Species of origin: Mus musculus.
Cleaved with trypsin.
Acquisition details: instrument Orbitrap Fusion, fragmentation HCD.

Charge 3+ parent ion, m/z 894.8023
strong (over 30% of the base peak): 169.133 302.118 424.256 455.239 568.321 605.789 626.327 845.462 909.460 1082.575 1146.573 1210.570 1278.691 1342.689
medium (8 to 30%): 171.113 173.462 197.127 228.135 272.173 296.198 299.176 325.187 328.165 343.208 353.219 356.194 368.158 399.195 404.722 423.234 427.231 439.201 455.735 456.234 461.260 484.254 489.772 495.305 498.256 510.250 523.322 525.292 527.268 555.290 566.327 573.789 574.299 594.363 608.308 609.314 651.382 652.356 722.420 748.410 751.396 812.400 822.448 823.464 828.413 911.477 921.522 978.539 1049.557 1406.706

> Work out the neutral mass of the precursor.
The calculation (m/z − 1.00728) × 3 returns 2681.385 Da.

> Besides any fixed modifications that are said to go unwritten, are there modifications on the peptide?
Modified: yes (oxidation on M20 and oxidation on M23).

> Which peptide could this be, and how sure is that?
AVQGGAAAPVVGAVQPVPGM(+15.99)PPM(+15.99)PQAPR (near certain, 98%)

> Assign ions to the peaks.
1146.573 -> y11-CH4SO, 845.462 -> y8-CH4SO, 909.460 -> y8, 1210.570 -> y11, 455.239 -> y8^2, 1342.689 -> y13-CH4SO, 626.327 -> b8, 302.118 -> internal-PGM(+15.99), 568.321 -> y5, 605.789 -> y11^2, 424.256 -> internal-VQPV, 228.135 -> internal-VGA, 439.201 -> internal-PPM(+15.99)P, 822.448 -> b10, 325.187 -> internal-VQP, 555.290 -> b7, 1406.706 -> y13, 573.789 -> y11-CH4SO^2, 978.539 -> b12, 523.322 -> internal-PVVGAV, 299.176 -> b3, 423.234 -> y8-CH4SO^2, 748.410 -> y7-CH4SO, 171.113 -> b2, 272.173 -> y2, 812.400 -> y7, 484.254 -> b6, 356.194 -> b4, 296.198 -> internal-PVV, 608.308 -> b8-H2O, 353.219 -> internal-PVVG, 343.208 -> y3, 921.522 -> b11

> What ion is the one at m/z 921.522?
m/z 921.522 corresponds to b11, i.e. the first 11 residues (AVQGGAAAPVV), charge 1+.

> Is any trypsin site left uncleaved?
There are none.

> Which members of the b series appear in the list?
b2, b3, b4, b6, b7, b8, b10, b11 and b12.